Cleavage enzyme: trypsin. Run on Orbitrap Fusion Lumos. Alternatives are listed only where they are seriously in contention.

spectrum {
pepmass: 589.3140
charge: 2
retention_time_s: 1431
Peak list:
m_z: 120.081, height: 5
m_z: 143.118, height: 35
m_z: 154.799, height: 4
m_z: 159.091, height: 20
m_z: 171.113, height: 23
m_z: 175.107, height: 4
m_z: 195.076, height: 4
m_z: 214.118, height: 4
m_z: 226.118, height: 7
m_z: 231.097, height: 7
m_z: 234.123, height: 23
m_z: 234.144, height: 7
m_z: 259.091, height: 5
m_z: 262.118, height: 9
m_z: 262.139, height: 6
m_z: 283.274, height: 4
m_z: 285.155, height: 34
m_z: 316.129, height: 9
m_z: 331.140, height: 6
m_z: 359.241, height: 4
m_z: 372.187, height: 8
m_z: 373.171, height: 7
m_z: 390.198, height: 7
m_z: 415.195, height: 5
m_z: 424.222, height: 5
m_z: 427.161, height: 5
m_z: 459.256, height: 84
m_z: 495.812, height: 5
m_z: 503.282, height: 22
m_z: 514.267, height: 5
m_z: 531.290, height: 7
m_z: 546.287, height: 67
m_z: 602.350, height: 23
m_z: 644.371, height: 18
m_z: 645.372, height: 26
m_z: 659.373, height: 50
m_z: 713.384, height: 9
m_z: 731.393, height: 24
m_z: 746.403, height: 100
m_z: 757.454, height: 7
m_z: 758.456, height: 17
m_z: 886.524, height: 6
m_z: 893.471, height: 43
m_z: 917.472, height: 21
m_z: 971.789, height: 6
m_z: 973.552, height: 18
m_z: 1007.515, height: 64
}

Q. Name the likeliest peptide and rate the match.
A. {"AVNFSLSPQSK": 0.99}

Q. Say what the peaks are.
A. 234.14 -> y2 +SK; 459.26 -> y4 +PQ; 546.29 -> y5 +S; 659.37 -> y6 +L; 746.40 -> y7 +S; 893.47 -> y8 +F; 1007.52 -> y9 +N; 171.11 -> b2 +AV; 285.16 -> b3 +N; 415.20 -> b4-NH3; 143.12 -> a2; 214.12 -> internal VN; 226.12 -> internal PQ; 234.12 -> internal NF-CO; 262.12 -> internal NF; 120.08 -> imm(F)

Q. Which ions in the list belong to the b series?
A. b2 and b3.